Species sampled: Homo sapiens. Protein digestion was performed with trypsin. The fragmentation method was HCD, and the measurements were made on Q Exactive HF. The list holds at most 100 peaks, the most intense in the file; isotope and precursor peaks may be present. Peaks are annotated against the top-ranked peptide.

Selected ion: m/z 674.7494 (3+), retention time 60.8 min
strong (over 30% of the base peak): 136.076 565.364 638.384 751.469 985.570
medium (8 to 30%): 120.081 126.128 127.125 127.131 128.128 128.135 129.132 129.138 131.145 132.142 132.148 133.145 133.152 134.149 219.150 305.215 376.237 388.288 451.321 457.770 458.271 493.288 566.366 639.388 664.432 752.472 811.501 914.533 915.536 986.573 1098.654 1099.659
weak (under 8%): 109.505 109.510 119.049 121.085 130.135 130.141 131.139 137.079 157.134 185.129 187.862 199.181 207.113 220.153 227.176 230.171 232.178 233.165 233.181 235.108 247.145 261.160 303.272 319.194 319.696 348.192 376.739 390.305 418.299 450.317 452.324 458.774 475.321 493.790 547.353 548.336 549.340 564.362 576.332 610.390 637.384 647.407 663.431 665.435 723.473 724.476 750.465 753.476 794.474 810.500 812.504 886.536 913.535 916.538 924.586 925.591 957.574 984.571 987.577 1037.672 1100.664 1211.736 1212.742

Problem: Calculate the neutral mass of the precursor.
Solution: Using (m/z − 1.00728) × 3, the mass is 2021.226 Da.

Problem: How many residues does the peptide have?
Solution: Residues: 12.

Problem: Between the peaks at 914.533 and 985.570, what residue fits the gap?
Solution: Peak-to-peak difference 71.037; matches alanine (A), residue mass 71.037.

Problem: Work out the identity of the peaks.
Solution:
- 451.321: y1
- 565.364: y2
- 664.432: y3
- 811.501: y4
- 924.586: y5
- 1037.672: y6
- 418.299: b1
- 475.321: b2
- 638.384: b3
- 751.469: b4
- 914.533: b5
- 985.570: b6
- 1098.654: b7
- 1211.736: b8
- 547.353: y2-H2O
- 548.336: y2-NH3
- 647.407: y3-NH3
- 794.474: y4-NH3
- 390.305: a1
- 610.390: a3
- 723.473: a4
- 886.536: a5
- 957.574: a6
- 157.134: int AL-CO
- 185.129: int AL
- 199.181: int LL-CO
- 207.113: int YA-CO
- 219.150: int FV-CO
- 227.176: int LL
- 233.165: int LF-CO
- 235.108: int YA
- 247.145: int FV
- 261.160: int LF
- 348.192: int IYA
- 120.081: imm F
- 136.076: imm Y
- 305.215: intact tag
- 126.128: reporter ion
- 127.125: reporter ion
- 127.131: reporter ion
- 128.128: reporter ion
- 128.135: reporter ion
- 129.132: reporter ion
- 129.138: reporter ion
- 130.135: reporter ion
- 130.141: reporter ion
- 131.139: reporter ion
- 131.145: reporter ion
- 132.142: reporter ion
- 132.148: reporter ion
- 133.145: reporter ion
- 133.152: reporter ion
- 134.149: reporter ion
- 121.085: imm F iso1
- 137.079: imm Y iso1
- 220.153: int FV-CO iso1
- 452.324: y1 iso1
- 549.340: y2-NH3 iso1
- 566.366: y2 iso1
- 639.388: b3 iso1
- 665.435: y3 iso1
- 724.476: a4 iso1
- 752.472: b4 iso1
- 753.476: b4 iso2
- 812.504: y4 iso1
- 915.536: b5 iso1
- 916.538: b5 iso2
- 925.591: y5 iso1
- 986.573: b6 iso1
- 987.577: b6 iso2
- 1099.659: b7 iso1
- 1100.664: b7 iso2
- 1212.742: b8 iso1

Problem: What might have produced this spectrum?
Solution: (+304.21)-IGYIYALLFVNK(+304.21)
Confidence: high
Lower-ranked matches: none

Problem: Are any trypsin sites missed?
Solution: The peptide contains none.